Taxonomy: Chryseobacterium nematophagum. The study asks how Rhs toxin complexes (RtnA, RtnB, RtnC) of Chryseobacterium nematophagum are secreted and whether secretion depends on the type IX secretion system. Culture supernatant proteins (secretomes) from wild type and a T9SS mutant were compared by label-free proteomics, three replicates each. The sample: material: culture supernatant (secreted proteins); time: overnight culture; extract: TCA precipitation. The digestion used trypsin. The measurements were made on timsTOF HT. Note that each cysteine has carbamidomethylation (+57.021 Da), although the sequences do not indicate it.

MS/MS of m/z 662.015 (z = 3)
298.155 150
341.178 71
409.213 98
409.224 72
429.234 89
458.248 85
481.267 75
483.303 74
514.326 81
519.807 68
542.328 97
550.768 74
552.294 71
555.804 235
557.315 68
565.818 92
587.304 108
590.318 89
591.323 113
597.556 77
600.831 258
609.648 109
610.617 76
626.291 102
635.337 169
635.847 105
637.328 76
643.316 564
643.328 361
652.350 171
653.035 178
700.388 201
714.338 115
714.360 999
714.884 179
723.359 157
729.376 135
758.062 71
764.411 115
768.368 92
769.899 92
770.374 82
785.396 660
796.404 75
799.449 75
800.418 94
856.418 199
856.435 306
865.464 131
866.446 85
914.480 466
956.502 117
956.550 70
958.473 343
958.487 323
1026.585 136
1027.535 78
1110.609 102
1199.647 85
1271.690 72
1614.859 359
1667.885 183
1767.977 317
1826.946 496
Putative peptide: SEVIIKEDLTAAAYAAYR
Chance of being right: 0.99
Lower-ranked matches: none
Modifications: none | Chemical formula: C89H142N22O29 | Neutral mass: 1983.023 Da | Order taken from the database: S1-E2, V3-I4, K6-E7, L9-T10, Y14-A15, A16-R18
Peaks accounted for: [(409.22, "y3"), (643.32, "y5"), (714.36, "y6"), (785.40, "y7"), (856.44, "y8"), (1767.98, "y16"), (429.23, "b4"), (542.33, "b5"), (799.45, "b7"), (914.48, "b8"), (1199.65, "b11"), (635.85, "b12 2+"), (626.29, "y5-NH3"), (768.37, "y7-NH3"), (769.90, "y14-NH3 2+"), (1110.61, "b10-H2O"), (555.80, "b10-H2O 2+"), (591.32, "b11-H2O 2+"), (514.33, "a5")]